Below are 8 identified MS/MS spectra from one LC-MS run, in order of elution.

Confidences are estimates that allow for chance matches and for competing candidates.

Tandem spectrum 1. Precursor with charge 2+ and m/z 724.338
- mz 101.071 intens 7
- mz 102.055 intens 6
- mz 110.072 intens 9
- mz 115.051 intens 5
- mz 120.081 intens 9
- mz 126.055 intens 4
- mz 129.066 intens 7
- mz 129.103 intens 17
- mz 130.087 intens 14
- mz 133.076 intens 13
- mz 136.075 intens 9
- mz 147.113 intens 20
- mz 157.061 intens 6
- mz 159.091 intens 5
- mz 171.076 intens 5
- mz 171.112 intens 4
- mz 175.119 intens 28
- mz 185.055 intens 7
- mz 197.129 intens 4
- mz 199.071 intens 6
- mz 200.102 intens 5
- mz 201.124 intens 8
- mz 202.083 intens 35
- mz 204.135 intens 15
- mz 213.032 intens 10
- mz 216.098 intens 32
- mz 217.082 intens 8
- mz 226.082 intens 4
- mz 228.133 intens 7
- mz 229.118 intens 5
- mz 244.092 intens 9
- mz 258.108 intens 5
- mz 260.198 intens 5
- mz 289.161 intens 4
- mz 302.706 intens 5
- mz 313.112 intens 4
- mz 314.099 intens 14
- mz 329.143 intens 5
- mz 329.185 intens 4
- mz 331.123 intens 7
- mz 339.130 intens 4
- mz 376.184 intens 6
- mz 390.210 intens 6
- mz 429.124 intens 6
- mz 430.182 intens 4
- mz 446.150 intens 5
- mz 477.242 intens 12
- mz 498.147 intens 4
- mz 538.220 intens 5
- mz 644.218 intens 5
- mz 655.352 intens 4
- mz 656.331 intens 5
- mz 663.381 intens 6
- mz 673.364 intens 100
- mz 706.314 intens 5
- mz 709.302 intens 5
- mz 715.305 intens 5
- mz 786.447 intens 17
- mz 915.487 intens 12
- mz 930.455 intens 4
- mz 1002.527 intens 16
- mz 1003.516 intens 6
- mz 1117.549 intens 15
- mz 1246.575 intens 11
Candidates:
1) SNEDSELPVSTNR [0.99]
Modifications: none; Bonds covered: 10 of 12; Precursor neutral mass: 1446.661 Da
Assignments: 175.119 (y1), 289.161 (y2), 390.210 (y3), 477.242 (y4), 673.364 (y6), 786.447 (y7), 915.487 (y8), 1002.527 (y9), 1117.549 (y10), 1246.575 (y11), 202.083 (b2), 331.123 (b3), 446.150 (b4), 655.352 (y6-H2O), 656.331 (y6-NH3), 185.055 (b2-NH3), 313.112 (b3-H2O), 314.099 (b3-NH3), 429.124 (b4-NH3), 644.218 (b6-H2O), 197.129 (internal PV), 199.071 (internal SE-H2O), 216.098 (internal TN), 217.082 (internal SE), 226.082 (internal NE-H2O), 244.092 (internal NE), 102.055 (imm E)

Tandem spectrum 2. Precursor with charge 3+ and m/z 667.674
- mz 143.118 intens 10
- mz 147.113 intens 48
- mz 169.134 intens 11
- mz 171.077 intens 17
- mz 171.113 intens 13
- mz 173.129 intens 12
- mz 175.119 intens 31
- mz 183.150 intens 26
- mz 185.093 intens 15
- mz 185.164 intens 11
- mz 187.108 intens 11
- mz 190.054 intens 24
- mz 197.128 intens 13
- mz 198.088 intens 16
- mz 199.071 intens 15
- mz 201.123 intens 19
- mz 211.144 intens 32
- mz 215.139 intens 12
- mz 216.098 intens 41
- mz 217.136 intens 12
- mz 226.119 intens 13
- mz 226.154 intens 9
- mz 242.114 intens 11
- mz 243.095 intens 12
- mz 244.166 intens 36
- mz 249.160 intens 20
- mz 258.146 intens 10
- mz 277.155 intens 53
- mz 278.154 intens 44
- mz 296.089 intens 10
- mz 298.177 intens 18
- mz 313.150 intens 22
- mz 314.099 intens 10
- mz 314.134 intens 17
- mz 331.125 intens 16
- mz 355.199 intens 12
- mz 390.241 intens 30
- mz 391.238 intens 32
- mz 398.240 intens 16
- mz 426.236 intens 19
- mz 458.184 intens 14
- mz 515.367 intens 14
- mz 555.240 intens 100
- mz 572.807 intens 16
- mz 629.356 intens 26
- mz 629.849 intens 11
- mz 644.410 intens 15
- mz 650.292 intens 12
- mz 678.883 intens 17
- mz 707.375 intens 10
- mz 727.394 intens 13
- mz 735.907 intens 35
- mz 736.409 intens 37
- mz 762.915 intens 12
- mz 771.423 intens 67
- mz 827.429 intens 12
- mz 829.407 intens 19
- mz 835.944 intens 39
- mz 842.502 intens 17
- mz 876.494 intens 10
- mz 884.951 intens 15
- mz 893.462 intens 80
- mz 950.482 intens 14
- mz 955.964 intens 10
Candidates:
1) TNDEANVIRNDDEIRVK [0.99]
Modifications: none; Bonds covered: 11 of 16; Precursor neutral mass: 2000.000 Da
Assignments: 147.113 (y1), 515.367 (y4), 644.410 (y5), 572.807 (y9++), 629.356 (y10++), 678.883 (y11++), 735.907 (y12++), 771.423 (y13++), 835.944 (y14++), 893.462 (y15++), 950.482 (y16++), 216.098 (b2), 331.125 (b3), 727.394 (y12-NH3++), 762.915 (y13-NH3++), 827.429 (y14-NH3++), 884.951 (y15-NH3++), 198.088 (b2-H2O), 199.071 (b2-NH3), 314.099 (b3-NH3), 398.240 (internal ANVI), 736.409 (y12++ M+1)

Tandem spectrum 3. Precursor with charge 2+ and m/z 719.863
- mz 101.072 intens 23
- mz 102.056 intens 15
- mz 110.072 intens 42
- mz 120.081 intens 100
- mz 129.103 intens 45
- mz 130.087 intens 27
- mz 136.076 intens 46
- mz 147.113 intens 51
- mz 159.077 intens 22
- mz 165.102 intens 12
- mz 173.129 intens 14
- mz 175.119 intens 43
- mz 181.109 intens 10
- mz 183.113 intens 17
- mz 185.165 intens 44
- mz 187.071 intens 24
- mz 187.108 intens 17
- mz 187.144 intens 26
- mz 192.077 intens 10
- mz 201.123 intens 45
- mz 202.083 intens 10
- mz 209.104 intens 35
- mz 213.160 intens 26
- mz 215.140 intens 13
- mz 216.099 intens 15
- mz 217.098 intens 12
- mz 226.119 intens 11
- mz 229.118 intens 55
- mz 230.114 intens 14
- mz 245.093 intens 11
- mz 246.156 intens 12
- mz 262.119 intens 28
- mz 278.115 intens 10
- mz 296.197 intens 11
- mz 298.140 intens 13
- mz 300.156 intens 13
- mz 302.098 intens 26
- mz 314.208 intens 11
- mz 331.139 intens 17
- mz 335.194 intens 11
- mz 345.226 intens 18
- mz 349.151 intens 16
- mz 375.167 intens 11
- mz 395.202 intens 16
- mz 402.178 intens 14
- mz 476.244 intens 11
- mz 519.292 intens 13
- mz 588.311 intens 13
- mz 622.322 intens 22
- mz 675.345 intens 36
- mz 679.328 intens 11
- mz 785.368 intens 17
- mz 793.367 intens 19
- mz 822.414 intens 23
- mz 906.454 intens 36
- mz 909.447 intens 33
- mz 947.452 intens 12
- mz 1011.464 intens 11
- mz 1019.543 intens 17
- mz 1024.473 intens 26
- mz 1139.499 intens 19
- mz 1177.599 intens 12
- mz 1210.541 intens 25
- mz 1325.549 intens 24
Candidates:
1) FNSAILNNTETSK [0.99]
Modifications: none; Bonds covered: 8 of 12; Precursor neutral mass: 1437.711 Da
Assignments: 147.113 (y1), 335.194 (y3), 679.328 (y6), 793.367 (y7), 906.454 (y8), 1019.543 (y9), 1177.599 (y11), 262.119 (b2), 349.151 (b3), 129.103 (y1-H2O), 130.087 (y1-NH3), 245.093 (b2-NH3), 331.139 (b3-H2O), 402.178 (b4-H2O), 102.056 (imm E), 120.081 (imm F)

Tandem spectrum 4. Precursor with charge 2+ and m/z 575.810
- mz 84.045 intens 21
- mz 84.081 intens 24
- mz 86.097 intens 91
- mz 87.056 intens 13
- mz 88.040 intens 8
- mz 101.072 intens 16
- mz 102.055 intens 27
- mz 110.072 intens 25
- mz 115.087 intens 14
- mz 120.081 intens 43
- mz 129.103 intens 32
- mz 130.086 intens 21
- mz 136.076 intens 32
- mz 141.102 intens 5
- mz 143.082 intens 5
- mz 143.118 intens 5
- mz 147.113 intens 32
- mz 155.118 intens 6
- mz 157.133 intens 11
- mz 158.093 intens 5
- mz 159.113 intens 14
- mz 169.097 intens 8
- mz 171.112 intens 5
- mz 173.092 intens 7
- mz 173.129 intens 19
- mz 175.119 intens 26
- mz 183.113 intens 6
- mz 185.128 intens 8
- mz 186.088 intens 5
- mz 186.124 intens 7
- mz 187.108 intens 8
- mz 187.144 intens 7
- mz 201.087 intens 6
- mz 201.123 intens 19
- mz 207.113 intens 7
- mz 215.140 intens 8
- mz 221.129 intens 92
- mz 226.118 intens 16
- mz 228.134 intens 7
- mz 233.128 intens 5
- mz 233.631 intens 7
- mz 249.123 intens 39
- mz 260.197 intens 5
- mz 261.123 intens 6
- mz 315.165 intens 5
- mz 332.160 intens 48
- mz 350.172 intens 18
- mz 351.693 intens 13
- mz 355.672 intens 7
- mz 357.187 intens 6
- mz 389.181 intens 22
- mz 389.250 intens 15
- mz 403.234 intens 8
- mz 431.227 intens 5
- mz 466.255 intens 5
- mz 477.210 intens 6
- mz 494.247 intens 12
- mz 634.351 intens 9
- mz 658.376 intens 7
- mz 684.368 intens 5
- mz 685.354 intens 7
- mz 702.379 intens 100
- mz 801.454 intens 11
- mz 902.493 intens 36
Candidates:
1) TFTVPTDTLR [0.99]
Modifications: none; Bonds covered: 5 of 9; Precursor neutral mass: 1149.605 Da
Assignments: 175.119 (y1), 389.250 (y3), 702.379 (y6), 351.693 (y6++), 801.454 (y7), 902.493 (y8), 249.123 (b2), 350.172 (b3), 158.093 (y1-NH3), 684.368 (y6-H2O), 685.354 (y6-NH3), 332.160 (b3-H2O), 431.227 (b4-H2O), 221.129 (a2), 173.129 (internal TV-CO), 183.113 (internal TV-H2O), 187.144 (internal TL-CO), 201.123 (internal TV), 215.140 (internal TL), 86.097 (imm L/I), 88.040 (imm D), 120.081 (imm F)

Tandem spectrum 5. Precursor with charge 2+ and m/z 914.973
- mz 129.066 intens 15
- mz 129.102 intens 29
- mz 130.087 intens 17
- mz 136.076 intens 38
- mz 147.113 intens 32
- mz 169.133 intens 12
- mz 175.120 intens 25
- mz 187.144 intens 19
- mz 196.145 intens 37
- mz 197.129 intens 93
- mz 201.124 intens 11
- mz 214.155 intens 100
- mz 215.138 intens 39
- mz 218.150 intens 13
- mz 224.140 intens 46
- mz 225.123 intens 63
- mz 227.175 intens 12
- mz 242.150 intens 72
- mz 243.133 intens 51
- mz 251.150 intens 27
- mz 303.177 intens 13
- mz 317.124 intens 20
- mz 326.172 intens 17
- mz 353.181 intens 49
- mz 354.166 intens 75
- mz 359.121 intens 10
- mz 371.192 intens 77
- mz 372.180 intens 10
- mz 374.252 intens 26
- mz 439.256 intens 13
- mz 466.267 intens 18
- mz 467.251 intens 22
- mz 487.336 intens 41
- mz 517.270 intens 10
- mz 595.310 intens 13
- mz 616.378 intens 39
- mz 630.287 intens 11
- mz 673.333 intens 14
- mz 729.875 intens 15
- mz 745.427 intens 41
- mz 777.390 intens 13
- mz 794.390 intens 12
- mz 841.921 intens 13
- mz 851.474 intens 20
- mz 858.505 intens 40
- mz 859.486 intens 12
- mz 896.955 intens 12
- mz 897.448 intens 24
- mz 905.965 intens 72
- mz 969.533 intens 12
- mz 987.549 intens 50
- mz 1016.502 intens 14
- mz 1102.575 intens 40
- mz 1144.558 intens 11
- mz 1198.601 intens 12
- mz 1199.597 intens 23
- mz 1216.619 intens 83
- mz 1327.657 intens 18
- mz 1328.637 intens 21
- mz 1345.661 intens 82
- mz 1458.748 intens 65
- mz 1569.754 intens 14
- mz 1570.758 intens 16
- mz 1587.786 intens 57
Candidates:
1) QLELENDELEELRAK [0.99]
Modifications: none; Bonds covered: 13 of 14; Precursor neutral mass: 1827.931 Da
Assignments: 147.113 (y1), 218.150 (y2), 374.252 (y3), 487.336 (y4), 616.378 (y5), 745.427 (y6), 858.505 (y7), 987.549 (y8), 1102.575 (y9), 1216.619 (y10), 1345.661 (y11), 673.333 (y11++), 1458.748 (y12), 729.875 (y12++), 1587.786 (y13), 794.390 (y13++), 242.150 (b2), 371.192 (b3), 841.921 (b14++), 129.102 (y1-H2O), 130.087 (y1-NH3), 201.124 (y2-NH3), 969.533 (y8-H2O), 1198.601 (y10-H2O), 1199.597 (y10-NH3), 1327.657 (y11-H2O), 1328.637 (y11-NH3), 1570.758 (y13-NH3), 224.140 (b2-H2O), 225.123 (b2-NH3), 353.181 (b3-H2O), 354.166 (b3-NH3), 466.267 (b4-H2O), 467.251 (b4-NH3), 595.310 (b5-H2O), 214.155 (a2), 905.965 (parent-H2O++), 215.138 (internal LE-CO), 243.133 (internal LE), 359.121 (internal END)

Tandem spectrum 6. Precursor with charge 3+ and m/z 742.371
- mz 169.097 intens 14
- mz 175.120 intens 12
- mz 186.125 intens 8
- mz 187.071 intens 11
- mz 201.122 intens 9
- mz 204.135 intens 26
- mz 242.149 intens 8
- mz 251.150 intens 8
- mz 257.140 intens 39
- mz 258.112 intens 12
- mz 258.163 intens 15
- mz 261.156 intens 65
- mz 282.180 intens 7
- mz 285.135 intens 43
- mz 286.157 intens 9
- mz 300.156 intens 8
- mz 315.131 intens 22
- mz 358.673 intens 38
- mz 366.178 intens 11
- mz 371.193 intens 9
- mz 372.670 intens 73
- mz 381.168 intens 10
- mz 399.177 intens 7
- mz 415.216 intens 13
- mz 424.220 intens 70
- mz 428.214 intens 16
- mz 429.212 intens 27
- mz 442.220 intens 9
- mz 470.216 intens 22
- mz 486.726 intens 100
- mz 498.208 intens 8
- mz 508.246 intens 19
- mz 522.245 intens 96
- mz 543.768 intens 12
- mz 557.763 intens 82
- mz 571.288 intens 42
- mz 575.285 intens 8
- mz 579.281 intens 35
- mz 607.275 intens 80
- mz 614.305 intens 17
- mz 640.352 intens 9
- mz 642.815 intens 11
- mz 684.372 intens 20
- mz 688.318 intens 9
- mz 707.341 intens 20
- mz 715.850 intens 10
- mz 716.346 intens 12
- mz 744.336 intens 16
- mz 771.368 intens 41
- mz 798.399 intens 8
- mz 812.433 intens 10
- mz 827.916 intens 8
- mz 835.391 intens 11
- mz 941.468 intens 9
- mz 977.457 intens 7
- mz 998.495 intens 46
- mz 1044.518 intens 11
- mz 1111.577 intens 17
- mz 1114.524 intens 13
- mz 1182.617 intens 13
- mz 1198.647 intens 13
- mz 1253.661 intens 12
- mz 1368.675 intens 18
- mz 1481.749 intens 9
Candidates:
1) HFNAHHLDAALGEQLFYGGK [0.99]
Modifications: none; Bonds covered: 18 of 19; Precursor neutral mass: 2224.091 Da
Assignments: 204.135 (y2), 261.156 (y3), 424.220 (y4), 571.288 (y5), 684.372 (y6), 812.433 (y7), 941.468 (y8), 998.495 (y9), 1111.577 (y10), 1182.617 (y11), 1253.661 (y12), 1368.675 (y13), 1044.518 (y19++), 285.135 (b2), 399.177 (b3), 470.216 (b4), 607.275 (b5), 744.336 (b6), 372.670 (b6++), 429.212 (b7++), 486.726 (b8++), 522.245 (b9++), 1114.524 (b10), 557.763 (b10++), 614.305 (b11++), 642.815 (b12++), 707.341 (b13++), 771.368 (b14++), 827.916 (b15++), 186.125 (y2-H2O), 381.168 (b3-H2O), 257.140 (a2), 442.220 (a4), 579.281 (a5), 187.071 (internal DA), 242.149 (internal QL), 251.150 (internal HL), 300.156 (internal LDA), 315.131 (internal GEQ), 366.178 (internal HLD), 371.193 (internal EQL), 428.214 (internal LGEQ)

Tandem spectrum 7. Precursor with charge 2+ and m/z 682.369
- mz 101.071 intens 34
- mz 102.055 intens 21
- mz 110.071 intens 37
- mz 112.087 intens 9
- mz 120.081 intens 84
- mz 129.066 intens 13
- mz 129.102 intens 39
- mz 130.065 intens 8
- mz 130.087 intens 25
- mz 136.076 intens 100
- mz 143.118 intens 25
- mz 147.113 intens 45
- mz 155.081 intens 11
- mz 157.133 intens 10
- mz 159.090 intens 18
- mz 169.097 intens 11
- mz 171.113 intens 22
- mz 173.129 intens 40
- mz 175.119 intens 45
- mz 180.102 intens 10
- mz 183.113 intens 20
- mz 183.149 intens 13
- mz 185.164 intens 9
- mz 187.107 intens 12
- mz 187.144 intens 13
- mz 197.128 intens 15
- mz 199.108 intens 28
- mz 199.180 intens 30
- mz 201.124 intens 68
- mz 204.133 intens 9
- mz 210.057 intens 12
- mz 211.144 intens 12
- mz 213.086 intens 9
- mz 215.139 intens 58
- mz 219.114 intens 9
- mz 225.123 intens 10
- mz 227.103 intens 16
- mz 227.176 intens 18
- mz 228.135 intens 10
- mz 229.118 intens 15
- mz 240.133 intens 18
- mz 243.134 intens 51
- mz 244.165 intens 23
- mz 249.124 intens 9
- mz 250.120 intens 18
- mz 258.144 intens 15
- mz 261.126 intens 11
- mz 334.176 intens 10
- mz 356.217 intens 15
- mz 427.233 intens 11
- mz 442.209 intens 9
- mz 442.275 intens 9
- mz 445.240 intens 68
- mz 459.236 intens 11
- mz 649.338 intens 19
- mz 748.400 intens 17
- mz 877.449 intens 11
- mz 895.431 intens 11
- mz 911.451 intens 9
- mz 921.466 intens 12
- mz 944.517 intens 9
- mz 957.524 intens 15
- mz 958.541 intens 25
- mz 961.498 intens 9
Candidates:
1) EIILM(ox)VGFPGSGK [0.99]
Modifications: oxidation on M5; Bonds covered: 8 of 12; Precursor neutral mass: 1362.723 Da
Assignments: 147.113 (y1), 204.133 (y2), 445.240 (y5), 649.338 (y7), 748.400 (y8), 895.431 (y9), 243.134 (b2), 356.217 (b3), 129.102 (y1-H2O), 130.087 (y1-NH3), 187.107 (y2-NH3), 427.233 (y5-H2O), 944.517 (y10-CH4SO), 225.123 (b2-H2O), 102.055 (a1), 215.139 (a2), 120.081 (imm F)

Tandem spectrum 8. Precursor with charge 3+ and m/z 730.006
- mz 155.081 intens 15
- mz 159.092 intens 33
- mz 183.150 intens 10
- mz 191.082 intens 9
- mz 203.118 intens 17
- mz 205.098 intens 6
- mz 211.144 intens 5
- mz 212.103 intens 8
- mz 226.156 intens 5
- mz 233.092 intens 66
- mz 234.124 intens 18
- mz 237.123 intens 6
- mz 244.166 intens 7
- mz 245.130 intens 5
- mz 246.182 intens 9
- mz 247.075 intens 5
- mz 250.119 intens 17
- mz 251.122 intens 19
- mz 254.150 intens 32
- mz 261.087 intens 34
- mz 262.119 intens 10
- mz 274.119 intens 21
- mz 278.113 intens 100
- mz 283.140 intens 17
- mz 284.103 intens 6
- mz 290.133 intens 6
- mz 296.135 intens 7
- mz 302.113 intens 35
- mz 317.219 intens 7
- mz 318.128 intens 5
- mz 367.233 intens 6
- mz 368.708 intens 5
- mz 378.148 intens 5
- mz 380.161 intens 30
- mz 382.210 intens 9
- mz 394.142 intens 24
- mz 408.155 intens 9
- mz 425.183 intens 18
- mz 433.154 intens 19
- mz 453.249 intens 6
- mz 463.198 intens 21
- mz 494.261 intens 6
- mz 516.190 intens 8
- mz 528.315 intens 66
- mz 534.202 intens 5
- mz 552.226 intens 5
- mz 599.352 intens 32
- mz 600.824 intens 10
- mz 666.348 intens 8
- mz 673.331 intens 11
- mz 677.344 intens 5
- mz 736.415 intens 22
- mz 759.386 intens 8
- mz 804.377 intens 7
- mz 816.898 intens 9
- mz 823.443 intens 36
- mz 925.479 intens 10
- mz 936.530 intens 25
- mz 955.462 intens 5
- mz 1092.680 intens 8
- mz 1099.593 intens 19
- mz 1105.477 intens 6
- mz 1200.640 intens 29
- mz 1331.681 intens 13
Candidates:
1) YNFMDWMTYLSHAPNAVK [0.99]
Modifications: none; Bonds covered: 14 of 17; Precursor neutral mass: 2186.996 Da
Assignments: 246.182 (y2), 317.219 (y3), 528.315 (y5), 599.352 (y6), 736.415 (y7), 368.708 (y7++), 823.443 (y8), 936.530 (y9), 1099.593 (y10), 1200.640 (y11), 600.824 (y11++), 1331.681 (y12), 666.348 (y12++), 759.386 (y13++), 816.898 (y14++), 278.113 (b2), 425.183 (b3), 261.087 (b2-NH3), 408.155 (b3-NH3), 250.119 (a2), 212.103 (internal PN), 234.124 (internal NF-CO), 247.075 (internal MD), 262.119 (internal NF), 274.119 (internal DW-CO), 283.140 (internal APN), 290.133 (internal WM-CO), 296.135 (internal SHA), 302.113 (internal DW), 318.128 (internal WM), 382.210 (internal PNAV), 394.142 (internal FMD), 433.154 (internal MDW), 534.202 (internal DWMT), 159.092 (imm W)

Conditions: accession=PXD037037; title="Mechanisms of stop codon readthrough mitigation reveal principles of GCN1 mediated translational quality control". Species in the dataset: Caenorhabditis elegans and Homo sapiens. Proteins were proteolysed with trypsin. Spectra from Q Exactive HF, fragmentation method HCD.